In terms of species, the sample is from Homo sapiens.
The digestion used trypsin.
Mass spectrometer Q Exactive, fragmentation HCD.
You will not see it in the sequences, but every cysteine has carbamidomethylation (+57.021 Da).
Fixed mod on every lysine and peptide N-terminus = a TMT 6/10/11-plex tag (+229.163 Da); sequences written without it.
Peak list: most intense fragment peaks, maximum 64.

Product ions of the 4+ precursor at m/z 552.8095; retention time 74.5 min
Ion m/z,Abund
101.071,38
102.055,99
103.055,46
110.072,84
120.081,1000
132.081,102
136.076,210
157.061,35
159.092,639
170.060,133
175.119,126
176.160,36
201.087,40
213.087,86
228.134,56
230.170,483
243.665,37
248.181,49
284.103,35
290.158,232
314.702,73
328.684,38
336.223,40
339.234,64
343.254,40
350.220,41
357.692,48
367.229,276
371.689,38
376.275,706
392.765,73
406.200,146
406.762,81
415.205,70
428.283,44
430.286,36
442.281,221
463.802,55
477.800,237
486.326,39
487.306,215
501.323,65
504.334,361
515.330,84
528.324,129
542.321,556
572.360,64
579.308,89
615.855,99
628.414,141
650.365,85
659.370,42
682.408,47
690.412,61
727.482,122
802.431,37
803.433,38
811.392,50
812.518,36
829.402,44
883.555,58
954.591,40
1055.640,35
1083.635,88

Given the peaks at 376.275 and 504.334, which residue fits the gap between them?
Observed difference: 128.059. Matching residue: glutamine (Q). Residue mass: 128.059.

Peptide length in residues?
It contains 15 residues.

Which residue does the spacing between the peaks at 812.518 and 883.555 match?
The gap comes to 71.037. The residue that fits is alanine (A), residue mass 71.037.

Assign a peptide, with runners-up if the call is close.
RLEALAAEFSSNWQK (99%)

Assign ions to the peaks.
120.081,immonium F
376.275,y1
159.092,immonium W
542.321,b8++
230.170,intact tag
504.334,y2
477.800,b7++
442.281,b6++
487.306,y2-NH3
615.855,b9++
102.055,immonium E
1083.635,b8
650.365,b10-H2O++
406.762,b5++
314.702,b3++
690.412,y3
883.555,b6
682.408,b4-NH3
659.370,b10++
350.220,b4++
201.087,internal EA
954.591,b7
486.326,y2-H2O
101.071,immonium Q
812.518,b5
1055.640,a8